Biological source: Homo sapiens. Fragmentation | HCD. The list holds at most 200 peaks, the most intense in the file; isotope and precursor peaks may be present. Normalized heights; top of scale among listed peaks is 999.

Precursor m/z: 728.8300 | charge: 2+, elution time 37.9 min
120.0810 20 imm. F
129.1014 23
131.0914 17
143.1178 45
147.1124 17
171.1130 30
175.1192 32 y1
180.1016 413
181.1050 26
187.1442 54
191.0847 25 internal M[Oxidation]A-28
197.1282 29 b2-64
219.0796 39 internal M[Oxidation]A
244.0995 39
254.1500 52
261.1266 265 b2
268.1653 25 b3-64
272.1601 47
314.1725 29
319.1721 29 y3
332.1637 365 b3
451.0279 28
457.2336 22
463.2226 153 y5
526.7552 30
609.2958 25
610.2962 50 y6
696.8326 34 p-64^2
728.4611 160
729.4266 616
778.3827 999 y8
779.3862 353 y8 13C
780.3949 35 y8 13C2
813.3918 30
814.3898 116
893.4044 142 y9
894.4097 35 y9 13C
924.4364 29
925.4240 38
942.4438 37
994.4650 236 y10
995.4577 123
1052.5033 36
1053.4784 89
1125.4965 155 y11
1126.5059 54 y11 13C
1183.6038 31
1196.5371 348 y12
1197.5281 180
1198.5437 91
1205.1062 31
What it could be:
1. IM[Oxidation]AMTDPAFGSSGR (99%)
PTMs: oxidation on M2
Formula: C60H97N17O21S2
Calculated monoisotopic mass: 1455.6486 Da
Error: -2.2 ppm
Share of listed intensity explained: 58%
Organism: Homo sapiens
Precursor neutral mass: 1455.645 Da